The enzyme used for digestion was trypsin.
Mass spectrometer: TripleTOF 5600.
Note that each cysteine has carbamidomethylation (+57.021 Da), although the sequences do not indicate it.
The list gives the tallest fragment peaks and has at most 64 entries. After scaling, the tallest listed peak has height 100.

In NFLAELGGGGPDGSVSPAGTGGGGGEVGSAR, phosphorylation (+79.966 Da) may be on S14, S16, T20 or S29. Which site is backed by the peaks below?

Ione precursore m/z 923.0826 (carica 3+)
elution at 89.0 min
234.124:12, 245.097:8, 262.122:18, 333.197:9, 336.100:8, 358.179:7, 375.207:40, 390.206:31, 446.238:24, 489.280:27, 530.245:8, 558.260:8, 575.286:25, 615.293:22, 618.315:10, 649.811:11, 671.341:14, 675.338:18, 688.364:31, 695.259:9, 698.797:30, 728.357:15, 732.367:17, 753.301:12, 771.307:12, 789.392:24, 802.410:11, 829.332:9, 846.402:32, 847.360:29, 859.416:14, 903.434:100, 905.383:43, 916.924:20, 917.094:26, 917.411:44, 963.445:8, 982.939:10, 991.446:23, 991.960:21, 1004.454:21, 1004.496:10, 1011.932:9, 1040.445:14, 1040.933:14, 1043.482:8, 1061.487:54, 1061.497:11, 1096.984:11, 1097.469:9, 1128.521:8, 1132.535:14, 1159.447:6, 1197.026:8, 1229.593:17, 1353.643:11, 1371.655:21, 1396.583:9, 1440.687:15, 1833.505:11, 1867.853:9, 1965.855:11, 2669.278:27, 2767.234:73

Site assignment: S16 (NFLAELGGGGPDGSVS[Phospho]PAGTGGGGGEVGSAR). Judged by y16^2+ at 698.797, b15 at 1371.655 and y16 at 1396.583, the fit is to S16 and not to S14. The ions y15^2+ at 615.293, y14 at 1132.535 and y15 at 1229.593 fit S16 and not T20. It is S16, and not S29, that fits y4 at 390.206, y10 at 846.402 and y11 at 903.434.

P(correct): 99%
Peak identities: 390.206 (y4), 489.280 (y5 +V), 618.315 (y6 +E), 675.338 (y7 +G), 732.367 (y8 +G), 789.392 (y9 +G), 846.402 (y10 +G), 903.434 (y11 +G), 1061.497 (y13 +GT), 1132.535 (y14 +A), 1229.593 (y15 +P), 615.293 (y15^2+), 1396.583 (y16 +S[Phospho]), 698.797 (y16^2+), 1965.855 (y23), 1011.932 (y24^2+ +G), 1040.445 (y25^2+ +G), 1096.984 (y26^2+ +L), 1197.026 (y28^2+ +AE), 262.122 (b2 +NF), 375.207 (b3 +L), 446.238 (b4 +A), 575.286 (b5 +E), 688.364 (b6 +L), 802.410 (b8 +GG), 859.416 (b9 +G), 1128.521 (b12 +GPD), 1371.655 (b15 +GSV), 1043.482 (y13-18), 649.811 (y16-98^2+), 1867.853 (y23-98), 991.446 (y25-98^2+), 245.097 (b2-17), 358.179 (b3-17), 558.260 (b5-17), 671.341 (b6-17), 728.357 (b7-17), 1353.643 (b15-18), 1440.687 (b16-98), 234.124 (a2), 917.094 (p-18^3+), 917.411 (p-17^3+), 2767.234 (p)